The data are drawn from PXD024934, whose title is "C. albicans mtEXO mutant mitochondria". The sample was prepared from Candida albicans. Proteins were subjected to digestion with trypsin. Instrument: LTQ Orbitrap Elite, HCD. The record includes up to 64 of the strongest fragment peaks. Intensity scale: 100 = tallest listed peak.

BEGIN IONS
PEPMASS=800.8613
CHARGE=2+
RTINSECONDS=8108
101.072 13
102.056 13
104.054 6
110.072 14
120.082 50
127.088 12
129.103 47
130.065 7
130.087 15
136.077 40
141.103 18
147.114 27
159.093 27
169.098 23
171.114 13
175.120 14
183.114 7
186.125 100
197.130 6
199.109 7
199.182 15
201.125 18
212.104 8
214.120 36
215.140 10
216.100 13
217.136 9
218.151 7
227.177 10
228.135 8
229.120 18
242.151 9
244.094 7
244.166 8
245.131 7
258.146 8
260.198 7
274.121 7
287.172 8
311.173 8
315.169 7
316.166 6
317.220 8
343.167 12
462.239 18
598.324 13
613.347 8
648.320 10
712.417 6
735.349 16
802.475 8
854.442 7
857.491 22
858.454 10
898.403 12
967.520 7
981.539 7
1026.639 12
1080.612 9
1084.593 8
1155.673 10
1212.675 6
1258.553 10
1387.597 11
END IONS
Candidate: NVESSWYSWWEK
Reliability: secure
Elemental formula: C76H97N17O22 | Calculated mass: 1599.6994 Da | Matched intensity: 44% | Cleavages seen: 7 of 11 | Protein match: valine--tRNA ligase (VAS1, A0A1D8PHR0) | Location: 163-174 | Measured neutral mass: 1599.708 Da
Annotation: Imm-E 102.056, y1-H2O 129.103, y1-NH3 130.087, Imm-Y 136.077, y1 147.114, Imm-W 159.093, a2 186.125, b2 214.120, y2-H2O 258.146, a3 315.169, b3 343.167, y3 462.239, y4 648.320, y5 735.349, y6 898.403, y9 1258.553, y10 1387.597